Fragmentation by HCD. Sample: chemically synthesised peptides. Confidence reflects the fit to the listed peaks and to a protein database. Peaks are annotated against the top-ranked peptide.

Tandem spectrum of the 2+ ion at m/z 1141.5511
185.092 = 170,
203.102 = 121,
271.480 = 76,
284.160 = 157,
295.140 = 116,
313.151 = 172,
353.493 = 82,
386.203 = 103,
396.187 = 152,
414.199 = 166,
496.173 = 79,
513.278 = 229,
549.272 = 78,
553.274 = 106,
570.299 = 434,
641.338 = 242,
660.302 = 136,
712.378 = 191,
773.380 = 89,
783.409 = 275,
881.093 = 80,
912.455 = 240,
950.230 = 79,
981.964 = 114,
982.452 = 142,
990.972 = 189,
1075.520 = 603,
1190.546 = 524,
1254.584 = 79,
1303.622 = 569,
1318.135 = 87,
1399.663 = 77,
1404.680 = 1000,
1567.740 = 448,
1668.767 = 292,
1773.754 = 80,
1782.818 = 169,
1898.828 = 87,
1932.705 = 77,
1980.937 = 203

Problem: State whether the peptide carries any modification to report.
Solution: No modifications to list.

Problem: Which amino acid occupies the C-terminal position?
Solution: R, that is, arginine.

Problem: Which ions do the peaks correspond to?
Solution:
| m/z | ion |
|---|---|
| 185.092 | b2-H2O |
| 203.102 | b2 |
| 284.160 | b3-H2O |
| 295.140 | int(PTN-H2O) |
| 313.151 | int(PTN) |
| 414.199 | int(PTNT) |
| 513.278 | y5 |
| 553.274 | y6-NH3 |
| 570.299 | y6 |
| 641.338 | y7 |
| 712.378 | y8 |
| 783.409 | y9 |
| 912.455 | y10 |
| 981.964 | y19-H2O++ |
| 982.452 | y19-NH3++ |
| 990.972 | y19++ |
| 1075.520 | y11 |
| 1190.546 | y12 |
| 1303.622 | y13 |
| 1404.680 | y14 |
| 1567.740 | y15 |
| 1668.767 | y16 |
| 1782.818 | y17 |
| 1980.937 | y19 |

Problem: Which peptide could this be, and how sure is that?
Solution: TTVPTNTYTLDYEAAAGPGPSR 99%

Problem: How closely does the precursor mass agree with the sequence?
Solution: The calculated m/z is 1141.5504, so the error is +0.6 ppm.

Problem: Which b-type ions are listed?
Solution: b2.